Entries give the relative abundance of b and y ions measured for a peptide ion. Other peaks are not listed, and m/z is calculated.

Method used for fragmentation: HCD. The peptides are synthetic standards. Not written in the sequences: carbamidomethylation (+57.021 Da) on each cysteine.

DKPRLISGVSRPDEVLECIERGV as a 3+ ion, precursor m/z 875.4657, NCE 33
	175.108 (12) "y2"
	244.129 (19) "b2"
	331.209 (38) "y3"
	497.283 (12) "b4"
	605.357 (44) "b11++"
	653.883 (44) "b12++"
	711.397 (100) "b13++"
	733.366 (25) "y6"
	775.918 (19) "b14++"
	825.452 (12) "b15++"
	862.409 (25) "y7"
	946.515 (19) "b17++"
	951.473 (25) "y17++"
	966.573 (12) "b9"
	975.493 (31) "y8"
	1008.015 (19) "y18++"
	1064.557 (25) "y19++"
	1074.561 (19) "y9"
	1203.604 (44) "y10"
	1415.683 (12) "y12"

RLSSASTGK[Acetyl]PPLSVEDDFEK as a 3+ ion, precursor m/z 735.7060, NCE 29
	147.113 (4) "y1"
	276.155 (2) "y2"
	423.224 (5) "y3"
	465.754 (4) "b9++"
	514.280 (7) "b10++"
	515.294 (2) "b5"
	538.251 (4) "y4"
	562.807 (2) "b11++"
	589.782 (9) "y10++"
	602.326 (2) "b6"
	638.309 (100) "y11++"
	653.278 (3) "y5"
	703.373 (4) "b7"
	760.395 (7) "b8"
	782.320 (5) "y6"
	881.389 (5) "y7"
	930.500 (75) "b9"
	968.421 (20) "y8"
	1081.505 (5) "y9"
	1178.558 (15) "y10"
	1275.610 (33) "y11"

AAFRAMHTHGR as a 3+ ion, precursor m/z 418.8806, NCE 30
	143.081 (14) "b2"
	175.119 (21) "y1"
	185.103 (31) "y3++"
	223.629 (2) "b4++"
	232.140 (38) "y2"
	235.627 (40) "y4++"
	259.148 (3) "b5++"
	304.157 (12) "y5++"
	369.199 (96) "y3"
	369.677 (2) "y6++"
	393.197 (29) "b7++"
	405.195 (5) "y7++"
	443.721 (11) "b8++"
	446.251 (12) "b4"
	470.247 (100) "y4"
	483.246 (7) "y8++"
	512.251 (2) "b9++"
	517.288 (21) "b5"
	540.761 (5) "b10++"
	556.780 (63) "y9++"
	592.299 (62) "y10++"
	607.306 (19) "y5"
	648.329 (66) "b6"
	738.346 (2) "y6"
	785.388 (19) "b7"
	809.384 (4) "y7"
	886.435 (2) "b8"

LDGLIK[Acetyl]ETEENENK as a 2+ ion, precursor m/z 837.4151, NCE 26
	147.113 (7) "y1"
	229.118 (9) "b2"
	261.156 (17) "y2"
	286.140 (57) "b3"
	390.198 (5) "y3"
	399.224 (60) "b4"
	504.241 (12) "y4"
	512.308 (14) "b5"
	581.765 (6) "y9++"
	633.284 (12) "y5"
	638.307 (12) "y10++"
	642.820 (2) "b11++"
	682.413 (8) "b6"
	694.849 (2) "y11++"
	723.360 (4) "y12++"
	762.326 (12) "y6"
	811.456 (5) "b7"
	863.374 (41) "y7"
	992.417 (58) "y8"
	1162.522 (100) "y9"
	1170.589 (1) "b10"
	1275.606 (38) "y10"
	1284.632 (11) "b11"
	1413.674 (1) "b12"
	1445.712 (2) "y12"

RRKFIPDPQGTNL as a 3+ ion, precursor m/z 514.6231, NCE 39
	132.102 (6) "y1"
	246.145 (3) "y2"
	351.232 (3) "b5++"
	399.758 (2) "b6++"
	457.272 (100) "b7++"
	505.798 (6) "b8++"
	569.828 (6) "b9++"
	598.338 (4) "b10++"
	648.862 (1) "b11++"
	701.457 (1) "b5"
	705.884 (2) "b12++"
	913.537 (7) "b7"

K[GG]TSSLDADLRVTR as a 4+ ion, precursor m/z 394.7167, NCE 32
	175.119 (15) "y1"
	322.714 (100) "y5++"
	344.193 (3) "b2"
	380.227 (6) "y6++"
	415.746 (59) "y7++"
	431.225 (4) "b3"
	473.259 (76) "y8++"
	518.257 (8) "b4"
	529.801 (24) "y9++"
	573.317 (27) "y10++"
	616.833 (9) "y11++"
	667.357 (2) "y12++"